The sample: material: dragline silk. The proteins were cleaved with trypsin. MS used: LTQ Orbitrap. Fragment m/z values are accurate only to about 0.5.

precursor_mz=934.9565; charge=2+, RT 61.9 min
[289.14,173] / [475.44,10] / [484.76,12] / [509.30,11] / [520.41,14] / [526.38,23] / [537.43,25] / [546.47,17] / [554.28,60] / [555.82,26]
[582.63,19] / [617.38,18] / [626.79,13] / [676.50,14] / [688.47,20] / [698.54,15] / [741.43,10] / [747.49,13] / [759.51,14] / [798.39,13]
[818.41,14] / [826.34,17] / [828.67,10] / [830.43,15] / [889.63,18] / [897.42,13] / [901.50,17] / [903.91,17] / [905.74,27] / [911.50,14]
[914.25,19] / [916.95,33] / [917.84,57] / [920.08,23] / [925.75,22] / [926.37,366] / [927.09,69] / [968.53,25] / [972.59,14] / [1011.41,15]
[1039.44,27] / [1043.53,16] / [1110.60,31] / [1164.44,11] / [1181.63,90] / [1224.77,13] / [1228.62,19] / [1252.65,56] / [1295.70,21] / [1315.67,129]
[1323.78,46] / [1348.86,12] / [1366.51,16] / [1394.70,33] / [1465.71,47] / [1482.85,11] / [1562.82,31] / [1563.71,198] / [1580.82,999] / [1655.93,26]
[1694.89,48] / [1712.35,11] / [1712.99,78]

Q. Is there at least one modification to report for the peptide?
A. No modifications to list.

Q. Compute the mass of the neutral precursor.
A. Taking the proton mass 1.00728 off the m/z and then multiplying by 2 gives 1867.898 Da.

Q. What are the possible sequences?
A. RGPGGESGGAAAAAAAAAADGGR (0.99)

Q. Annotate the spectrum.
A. 289.14 y3, 617.38 y7, 830.43 y10, 1315.67 y17, 1655.93 y21, 1712.99 y22, 554.28 b6, 968.53 b12, 1039.44 b13, 1110.60 b14, 555.82 b14^2, 1181.63 b15, 1252.65 b16, 1323.78 b17, 1394.70 b18, 1465.71 b19, 1580.82 b20, 537.43 b6-NH3, 1562.82 b20-H2O, 1563.71 b20-NH3, 526.38 a6, 1295.70 a17, 926.37 parent-H2O^2

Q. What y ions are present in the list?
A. y3, y7, y10, y17, y21 and y22.